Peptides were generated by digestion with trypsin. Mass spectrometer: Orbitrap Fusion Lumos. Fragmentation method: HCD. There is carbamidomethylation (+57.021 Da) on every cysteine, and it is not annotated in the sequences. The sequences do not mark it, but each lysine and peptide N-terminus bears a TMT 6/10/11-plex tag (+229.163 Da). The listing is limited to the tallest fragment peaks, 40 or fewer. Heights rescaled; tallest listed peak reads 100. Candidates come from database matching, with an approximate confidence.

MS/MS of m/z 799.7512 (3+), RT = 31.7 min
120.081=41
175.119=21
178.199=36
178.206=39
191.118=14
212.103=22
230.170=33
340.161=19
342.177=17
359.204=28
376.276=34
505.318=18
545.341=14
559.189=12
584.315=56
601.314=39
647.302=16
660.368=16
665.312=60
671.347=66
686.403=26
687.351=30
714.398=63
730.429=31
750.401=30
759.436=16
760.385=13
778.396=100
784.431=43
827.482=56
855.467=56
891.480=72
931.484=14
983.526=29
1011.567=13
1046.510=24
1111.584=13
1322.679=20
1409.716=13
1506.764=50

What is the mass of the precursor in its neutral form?
2396.232 Da, calculated as (m/z − 1.00728) × 3.

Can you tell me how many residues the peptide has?
It contains 21 residues.

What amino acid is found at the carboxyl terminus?
R = arginine.

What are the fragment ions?
- 778.40: b6
- 891.48: b7
- 671.35: y6
- 714.40: b6-64
- 665.31: b5
- 584.32: y5
- 855.47: y8
- 827.48: b7-64
- 1506.76: y14
- 784.43: y7
- 601.31: b5-64
- 230.17: whole tag
- 750.40: a6
- 983.53: y9
- 359.20: y3
- 212.10: int. PN
- 175.12: y1
- 1322.68: y12
- 340.16: int. PNQ
- 342.18: y3-17
- 647.30: b5-18
- 760.39: b6-18
- 1111.58: y10
- 1011.57: b9-64
- 1409.72: y13

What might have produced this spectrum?
#1 M[+15.9949]SGGSLIPSPNQQALSPQPSR: firm

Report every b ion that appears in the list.
b5, b6 and b7.

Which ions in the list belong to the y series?
y1, y3, y5, y6, y7, y8, y9, y10, y12, y13 and y14.